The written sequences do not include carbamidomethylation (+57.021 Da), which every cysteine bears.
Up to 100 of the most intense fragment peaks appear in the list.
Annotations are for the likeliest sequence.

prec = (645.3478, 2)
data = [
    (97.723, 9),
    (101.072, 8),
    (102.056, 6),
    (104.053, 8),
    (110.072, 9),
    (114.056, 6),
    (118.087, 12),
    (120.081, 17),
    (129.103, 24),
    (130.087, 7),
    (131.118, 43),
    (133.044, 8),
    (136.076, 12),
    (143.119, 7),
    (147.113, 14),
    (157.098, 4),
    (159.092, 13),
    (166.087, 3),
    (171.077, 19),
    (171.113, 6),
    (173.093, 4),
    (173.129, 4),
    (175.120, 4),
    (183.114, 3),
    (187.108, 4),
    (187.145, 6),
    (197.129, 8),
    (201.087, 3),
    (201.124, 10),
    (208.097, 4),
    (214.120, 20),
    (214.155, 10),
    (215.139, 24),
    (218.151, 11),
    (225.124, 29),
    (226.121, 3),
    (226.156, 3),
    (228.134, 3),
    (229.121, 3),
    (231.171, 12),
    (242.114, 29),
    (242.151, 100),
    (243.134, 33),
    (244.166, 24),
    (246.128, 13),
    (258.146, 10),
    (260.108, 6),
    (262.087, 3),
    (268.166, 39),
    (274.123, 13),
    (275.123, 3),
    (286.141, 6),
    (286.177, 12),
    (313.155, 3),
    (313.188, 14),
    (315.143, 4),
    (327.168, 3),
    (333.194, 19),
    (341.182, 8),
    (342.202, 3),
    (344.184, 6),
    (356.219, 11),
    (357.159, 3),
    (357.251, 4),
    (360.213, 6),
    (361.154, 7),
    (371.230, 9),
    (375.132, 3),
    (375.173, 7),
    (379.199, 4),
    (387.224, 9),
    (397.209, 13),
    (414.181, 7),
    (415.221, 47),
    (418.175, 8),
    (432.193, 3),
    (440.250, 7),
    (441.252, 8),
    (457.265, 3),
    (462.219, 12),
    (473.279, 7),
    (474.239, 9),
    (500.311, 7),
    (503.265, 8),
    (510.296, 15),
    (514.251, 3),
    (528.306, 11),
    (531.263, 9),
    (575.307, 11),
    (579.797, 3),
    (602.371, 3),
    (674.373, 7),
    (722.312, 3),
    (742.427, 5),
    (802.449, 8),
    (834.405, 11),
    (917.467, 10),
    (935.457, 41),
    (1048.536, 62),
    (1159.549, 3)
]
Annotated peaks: {"147.113": "y1", "218.151": "y2", "462.219": "y4", "575.307": "y5", "674.373": "y6", "834.405": "y7", "935.457": "y8", "1048.536": "y9", "242.151": "b2", "129.103": "y1-H2O", "130.087": "y1-NH3", "201.124": "y2-NH3", "579.797": "y10-H2O^2", "225.124": "b2-NH3", "214.155": "a2", "342.202": "int(VIE)", "357.159": "int(ITC-H2O)", "361.154": "int(TCV)", "375.173": "int(ITC)", "474.239": "int(ITCV)", "101.072": "immonium Q", "102.056": "immonium E", "133.044": "immonium C(cam)"}
Best candidate: LQITCVIEDAK (0.99)
Formula: C55H96N14O19S; Theoretical neutral mass: 1288.6697 Da; Precursor mass error: +8.8 ppm; Bonds covered: 8 of 10; Protein match: Elongation factor 1-delta (NEMVEDRAFT_v1g219557, A7SYL3); Location: 226-236; Observed mass: 1288.681 Da; Residues the ladder does not order: L1-Q2, E8-D9

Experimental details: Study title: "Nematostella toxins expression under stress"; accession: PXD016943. The sample analysed here came from Nematostella vectensis. Conditions of this sample: material: whole polyps (3 females pooled); strain: North Carolina population; treatment: control (20 °C, normal conditions). The sample was digested using trypsin. MS/MS on Q Exactive, fragmentation by HCD.